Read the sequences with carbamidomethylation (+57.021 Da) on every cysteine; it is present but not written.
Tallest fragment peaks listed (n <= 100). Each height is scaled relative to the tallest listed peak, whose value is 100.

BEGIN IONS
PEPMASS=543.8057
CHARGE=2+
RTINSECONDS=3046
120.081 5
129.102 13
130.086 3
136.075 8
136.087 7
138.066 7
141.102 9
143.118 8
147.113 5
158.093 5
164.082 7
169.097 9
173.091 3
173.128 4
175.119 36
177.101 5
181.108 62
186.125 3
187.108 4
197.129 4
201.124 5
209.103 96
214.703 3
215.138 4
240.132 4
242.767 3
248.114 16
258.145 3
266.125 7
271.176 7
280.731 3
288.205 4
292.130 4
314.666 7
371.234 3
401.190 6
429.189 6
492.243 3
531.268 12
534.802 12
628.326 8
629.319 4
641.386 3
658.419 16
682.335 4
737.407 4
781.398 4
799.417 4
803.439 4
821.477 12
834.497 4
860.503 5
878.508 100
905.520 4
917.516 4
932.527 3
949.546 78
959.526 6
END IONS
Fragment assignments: 136.075 imm. Y, 158.093 y1-NH3, 173.128 TV-CO internal, 175.119 y1, 181.108 a2, 201.124 TV internal, 209.103 b2, 240.132 GTV-H2O internal, 248.114 b3-H2O, 258.145 GTV internal, 266.125 b3, 271.176 y2-NH3, 288.205 y2, 292.130 AGY internal, 401.190 a4, 429.189 b4, 534.802 precursor-H2O++, 658.419 y6, 682.335 b7-H2O, 781.398 b8-H2O, 799.417 b8, 860.503 y8-H2O, 878.508 y8, 932.527 y9-NH3, 949.546 y9
Candidates:
1. HAGYLGTVLR - 99%
Elemental formula: C49H79N15O13
Calculated mass: 1085.5982 Da
Error: -1.2 ppm
Bonds covered: 6 of 9
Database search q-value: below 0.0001
Source protein: Carbonic anhydrase 2 (can, Q1LS85)
Measured neutral mass: 1085.597 Da

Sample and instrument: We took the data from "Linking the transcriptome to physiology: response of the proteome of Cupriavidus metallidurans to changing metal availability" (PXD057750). The specimen is from Cupriavidus metallidurans CH34. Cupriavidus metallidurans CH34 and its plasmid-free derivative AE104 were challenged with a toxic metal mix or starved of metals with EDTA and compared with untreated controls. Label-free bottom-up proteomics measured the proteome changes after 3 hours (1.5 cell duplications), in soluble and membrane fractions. Proteins were cut into peptides with trypsin. Acquired on Orbitrap Exploris 480 with HCD.